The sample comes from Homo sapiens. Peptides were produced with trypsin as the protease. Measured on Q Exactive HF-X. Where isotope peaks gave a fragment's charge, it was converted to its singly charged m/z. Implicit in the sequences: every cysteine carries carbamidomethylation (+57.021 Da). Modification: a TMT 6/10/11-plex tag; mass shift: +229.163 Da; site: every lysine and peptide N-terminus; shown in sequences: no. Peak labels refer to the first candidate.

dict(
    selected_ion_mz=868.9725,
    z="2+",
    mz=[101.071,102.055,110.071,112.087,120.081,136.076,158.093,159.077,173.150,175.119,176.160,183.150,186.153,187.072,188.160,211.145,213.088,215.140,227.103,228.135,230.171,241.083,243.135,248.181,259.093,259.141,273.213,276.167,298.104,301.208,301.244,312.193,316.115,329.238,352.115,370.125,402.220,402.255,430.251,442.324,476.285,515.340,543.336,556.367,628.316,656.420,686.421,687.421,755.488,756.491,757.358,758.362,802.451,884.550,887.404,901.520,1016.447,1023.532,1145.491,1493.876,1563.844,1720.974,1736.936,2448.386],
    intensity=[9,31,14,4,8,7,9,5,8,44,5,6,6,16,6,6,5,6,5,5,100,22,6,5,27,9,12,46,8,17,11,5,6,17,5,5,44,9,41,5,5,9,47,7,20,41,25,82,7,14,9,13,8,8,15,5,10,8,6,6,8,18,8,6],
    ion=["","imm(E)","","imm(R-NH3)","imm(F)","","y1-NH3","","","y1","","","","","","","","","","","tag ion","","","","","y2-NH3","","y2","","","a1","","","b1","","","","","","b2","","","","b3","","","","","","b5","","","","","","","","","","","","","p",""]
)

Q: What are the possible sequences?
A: VLNVTNLEFSDTR - confident, 99%

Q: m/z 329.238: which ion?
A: The signal at m/z 329.238 is annotated b1: the first residue (V), charge 1+.